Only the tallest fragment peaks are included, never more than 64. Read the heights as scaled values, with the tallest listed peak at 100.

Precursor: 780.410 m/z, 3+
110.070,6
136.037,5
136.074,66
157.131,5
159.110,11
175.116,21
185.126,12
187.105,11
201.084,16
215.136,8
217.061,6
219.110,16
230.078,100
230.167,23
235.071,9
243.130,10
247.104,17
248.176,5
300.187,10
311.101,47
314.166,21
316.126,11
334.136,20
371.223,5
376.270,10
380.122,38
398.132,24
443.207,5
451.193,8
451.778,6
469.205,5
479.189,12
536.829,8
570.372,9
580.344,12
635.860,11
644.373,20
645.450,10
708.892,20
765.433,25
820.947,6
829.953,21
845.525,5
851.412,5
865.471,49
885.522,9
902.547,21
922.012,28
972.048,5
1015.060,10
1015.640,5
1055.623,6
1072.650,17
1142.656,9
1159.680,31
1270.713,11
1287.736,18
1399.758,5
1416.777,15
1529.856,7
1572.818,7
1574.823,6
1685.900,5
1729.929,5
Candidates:
1. YM[Oxidation]SVIAELEQSGLGAELK[TMT6plex]R 0.99
PTMs: oxidation on M2 and a TMT 6/10/11-plex tag on K18
Elemental formula: C99[13C]4H172N25[15N]O33S
Monoisotopic mass: 2338.2405 Da
Cleavages seen: 14 of 18
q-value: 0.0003
Protein: ATP synthase mitochondrial F1 complex assembly factor 1 (Atpaf1, Q811I0)
Location: 299-317
Organism: Mus musculus
Residues the ladder does not order: Y1-M2, G12-L13, A15-E16, L17-K18
Ion assignments:
136.074  Imm-Y
157.131  int(IA-CO)
159.110  int(SV-CO)
175.116  y(1)
185.126  int(IA)
187.105  int(SV)
201.084  int(AE)
215.136  int(EL-CO)
217.061  int(M[Oxidation]S-H2O)
230.167  tag ion
235.071  int(M[Oxidation]S)
243.130  int(EL)
247.104  b(2)-CH4SO
300.187  int(SVI)
311.101  b(2)
314.166  int(IAE)
334.136  b(3)-CH4SO
371.223  int(SVIA)
380.122  b(3)-H2O
398.132  b(3)
443.207  int(AELE)
451.778  y(6)²⁺
479.189  b(4)-H2O
536.829  y(8)²⁺
580.344  y(9)²⁺
635.860  y(10)-NH3²⁺
644.373  y(10)²⁺
645.450  y(3)
708.892  y(11)²⁺
765.433  y(12)²⁺
820.947  y(13)-H2O²⁺
829.953  y(13)²⁺
845.525  y(5)
865.471  y(14)²⁺
885.522  y(6)-NH3
902.547  y(6)
922.012  y(15)²⁺
1015.060  y(17)²⁺
1055.623  y(8)-NH3
1072.650  y(8)
1142.656  y(9)-NH3
1159.680  y(9)
1270.713  y(10)-NH3
1287.736  y(10)
1399.758  y(11)-NH3
1416.777  y(11)
1529.856  y(12)
1729.929  y(14)

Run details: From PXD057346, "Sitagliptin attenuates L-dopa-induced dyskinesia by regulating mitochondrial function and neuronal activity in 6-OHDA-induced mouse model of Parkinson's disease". This sample is of Mus musculus origin. Proteolysis was carried out with trypsin. Run on Orbitrap Exploris 240, fragmented with HCD.